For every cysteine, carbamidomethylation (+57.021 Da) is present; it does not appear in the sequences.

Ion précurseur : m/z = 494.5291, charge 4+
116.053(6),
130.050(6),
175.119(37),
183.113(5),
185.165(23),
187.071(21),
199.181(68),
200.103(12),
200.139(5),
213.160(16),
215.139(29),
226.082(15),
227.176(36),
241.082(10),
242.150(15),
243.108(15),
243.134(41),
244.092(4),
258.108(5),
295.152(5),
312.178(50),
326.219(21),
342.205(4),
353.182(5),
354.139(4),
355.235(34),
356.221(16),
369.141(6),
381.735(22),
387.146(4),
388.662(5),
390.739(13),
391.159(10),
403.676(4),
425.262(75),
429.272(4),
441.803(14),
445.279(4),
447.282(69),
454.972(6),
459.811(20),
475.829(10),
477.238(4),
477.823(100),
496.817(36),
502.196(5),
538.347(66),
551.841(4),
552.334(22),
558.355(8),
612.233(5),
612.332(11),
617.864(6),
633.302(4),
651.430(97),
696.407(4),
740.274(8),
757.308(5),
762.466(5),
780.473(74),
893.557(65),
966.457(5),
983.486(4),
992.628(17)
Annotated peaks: y1 (175.119); y2 (312.178); y3 (425.262); y4 (538.347); y5 (651.430); y5++ (326.219); y6 (780.473); y6++ (390.739); y7 (893.557); y7++ (447.282); y8 (992.628); y8++ (496.817); y10++ (617.864); b2 (227.176); b3 (355.235); b6 (612.332); b9 (983.486); y2-NH3 (295.152); y6-H2O (762.466); y6-H2O++ (381.735); y9-H2O++ (551.841); y9-NH3++ (552.334); b9-NH3 (966.457); a2 (199.181); int(VL-CO) (185.165); int(GE) (187.071); int(QA) (200.103); int(VL) (213.160); int(LE-CO) (215.139); int(EN-H2O) (226.082); int(LQ) (242.150); int(NQ) (243.108); int(LE) (243.134); int(EN) (244.092); int(AGE) (258.108); int(VLE) (342.205); int(LEL) (356.221)
Call: LLQAGEENQVLELLIHR 99%
PTMs: none
Formula: C87H147N25O27
Precursor mass error: -1.3 ppm
Share of listed intensity explained: 80%
Protein match: Mediator of RNA polymerase II transcription subunit 4 (MED4, Q9NPJ6)
Location: 56-72
Taxon: Homo sapiens
Order not fixed by the main ion series: A4-E6, N8-Q9

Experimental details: The sample is from Homo sapiens. The protease used was trypsin. The peptide ions were fragmented by HCD.